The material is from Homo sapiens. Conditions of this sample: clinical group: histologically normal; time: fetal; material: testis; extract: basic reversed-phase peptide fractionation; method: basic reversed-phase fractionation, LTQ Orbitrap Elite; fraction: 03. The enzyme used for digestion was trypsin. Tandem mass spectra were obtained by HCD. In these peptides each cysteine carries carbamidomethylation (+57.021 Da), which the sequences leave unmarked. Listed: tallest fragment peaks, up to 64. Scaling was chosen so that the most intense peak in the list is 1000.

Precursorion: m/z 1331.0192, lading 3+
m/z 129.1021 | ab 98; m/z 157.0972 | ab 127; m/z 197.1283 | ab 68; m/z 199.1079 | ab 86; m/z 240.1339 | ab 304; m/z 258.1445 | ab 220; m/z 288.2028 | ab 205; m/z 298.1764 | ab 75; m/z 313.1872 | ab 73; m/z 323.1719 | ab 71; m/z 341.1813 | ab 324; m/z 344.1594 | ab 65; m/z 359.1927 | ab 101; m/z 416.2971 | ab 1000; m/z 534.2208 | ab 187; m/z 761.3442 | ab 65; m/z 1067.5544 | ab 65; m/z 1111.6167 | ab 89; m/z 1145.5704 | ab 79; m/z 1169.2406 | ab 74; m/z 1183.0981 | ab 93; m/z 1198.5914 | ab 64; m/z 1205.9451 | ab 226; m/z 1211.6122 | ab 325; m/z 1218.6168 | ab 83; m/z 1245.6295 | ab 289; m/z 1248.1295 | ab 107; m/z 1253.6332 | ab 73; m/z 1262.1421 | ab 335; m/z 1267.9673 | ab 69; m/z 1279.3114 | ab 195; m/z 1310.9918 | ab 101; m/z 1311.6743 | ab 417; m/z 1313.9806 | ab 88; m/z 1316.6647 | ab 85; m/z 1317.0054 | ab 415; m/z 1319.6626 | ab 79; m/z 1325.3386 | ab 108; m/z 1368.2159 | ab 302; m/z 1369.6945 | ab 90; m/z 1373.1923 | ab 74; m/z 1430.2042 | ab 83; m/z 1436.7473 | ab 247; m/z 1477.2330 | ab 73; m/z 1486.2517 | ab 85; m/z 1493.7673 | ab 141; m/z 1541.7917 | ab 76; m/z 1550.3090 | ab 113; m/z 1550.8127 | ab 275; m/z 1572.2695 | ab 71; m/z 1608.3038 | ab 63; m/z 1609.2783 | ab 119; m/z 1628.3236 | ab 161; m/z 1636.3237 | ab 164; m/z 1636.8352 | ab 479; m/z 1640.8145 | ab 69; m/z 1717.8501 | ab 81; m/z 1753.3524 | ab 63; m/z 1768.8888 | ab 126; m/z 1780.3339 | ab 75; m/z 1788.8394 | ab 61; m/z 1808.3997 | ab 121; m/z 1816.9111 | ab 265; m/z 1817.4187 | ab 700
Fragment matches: y3 +LRK (416.30), y10 (1111.62), y21²⁺ (1183.10), y22²⁺ +A (1218.62), y23²⁺ +S (1262.14), y24²⁺ +V (1311.67), y25²⁺ +L (1368.22), y26²⁺ +H (1436.75), y27²⁺ +N (1493.77), y28²⁺ +L (1550.31), y30²⁺ +GD (1636.32), y31²⁺ +Y (1717.85), y33²⁺ +PT (1816.91), y33³⁺ (1211.61), b1 +(carb)-L (157.10), b2 +T (258.14), b3 +T (359.19), y23-NH3²⁺ (1253.63), y28-NH3²⁺ (1541.79), y33-NH3²⁺ (1808.40), b2-H2O (240.13), b3-H2O (341.18), a1 (129.10), prec-NH3³⁺ (1325.34), internal TP (199.11), internal PTYGD (534.22), y28²⁺+i (1550.81), y30²⁺+i (1636.84), y33²⁺+i (1817.42)
What it could be:
  (carb)-LTTPTYGDLNHLVSATMSGVTTCLRFPGQLNADLRK - 90%
Modifications: carbamylation on the N-terminus | Chemical formula: C172H280N50O55S2 | Error: +6.7 ppm | Explained intensity: 65% | Bond coverage: 15 of 35 | Neutral mass: 3990.036 Da | Order taken from the database: P4-T5, G7-D8, T16-F26, P27-D33, L34-K36